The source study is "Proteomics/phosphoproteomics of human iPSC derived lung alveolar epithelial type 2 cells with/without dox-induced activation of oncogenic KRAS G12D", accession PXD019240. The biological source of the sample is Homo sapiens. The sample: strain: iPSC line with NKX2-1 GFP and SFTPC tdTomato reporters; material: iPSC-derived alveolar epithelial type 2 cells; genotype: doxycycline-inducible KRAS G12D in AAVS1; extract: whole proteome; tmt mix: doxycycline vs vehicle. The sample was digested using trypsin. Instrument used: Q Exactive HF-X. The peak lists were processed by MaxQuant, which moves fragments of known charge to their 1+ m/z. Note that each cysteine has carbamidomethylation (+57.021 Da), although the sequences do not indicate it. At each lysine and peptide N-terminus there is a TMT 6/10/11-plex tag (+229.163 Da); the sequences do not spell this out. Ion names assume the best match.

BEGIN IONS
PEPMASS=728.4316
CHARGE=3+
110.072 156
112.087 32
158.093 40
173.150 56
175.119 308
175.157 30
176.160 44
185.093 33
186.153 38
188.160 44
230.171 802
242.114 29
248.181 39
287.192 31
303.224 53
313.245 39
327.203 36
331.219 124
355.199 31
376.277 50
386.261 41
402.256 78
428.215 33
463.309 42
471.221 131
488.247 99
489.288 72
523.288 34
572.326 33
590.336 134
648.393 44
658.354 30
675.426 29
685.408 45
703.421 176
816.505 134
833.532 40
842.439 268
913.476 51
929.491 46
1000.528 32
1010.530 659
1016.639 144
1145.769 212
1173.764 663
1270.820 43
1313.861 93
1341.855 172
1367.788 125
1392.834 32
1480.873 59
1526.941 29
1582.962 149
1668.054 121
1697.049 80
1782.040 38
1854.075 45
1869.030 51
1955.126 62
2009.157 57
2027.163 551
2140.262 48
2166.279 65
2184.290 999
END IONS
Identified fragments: 112.087 R-17 immonium, 158.093 y1-17, 175.119 y1, 185.093 int. PS, 230.171 tag ion, 242.114 int. PSG, 303.224 a1, 331.219 b1, 355.199 int. PSGL, 402.256 b2, 471.221 y4-17, 488.247 y4, 489.288 b3, 523.288 int. PAPSGL, 572.326 b4-18, 590.336 b4, 658.354 y6, 675.426 a5, 685.408 b5-18, 703.421 b5, 816.505 b6, 842.439 y8, 913.476 y9, 1010.530 y10, 1145.769 a7, 1173.764 b7, 1270.820 b8, 1313.861 a9, 1341.855 b9, 1367.788 y11, 1480.873 y12, 1582.962 b12, 1782.040 y15, 2009.157 b16
Best hit: TASTLLKPAPSGLPSER
Confidence: 99%
Modified residues: only the fixed ones | Precursor mass error: +0.1 ppm | Explained intensity: 62% | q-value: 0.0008 | Observed mass: 2182.273 Da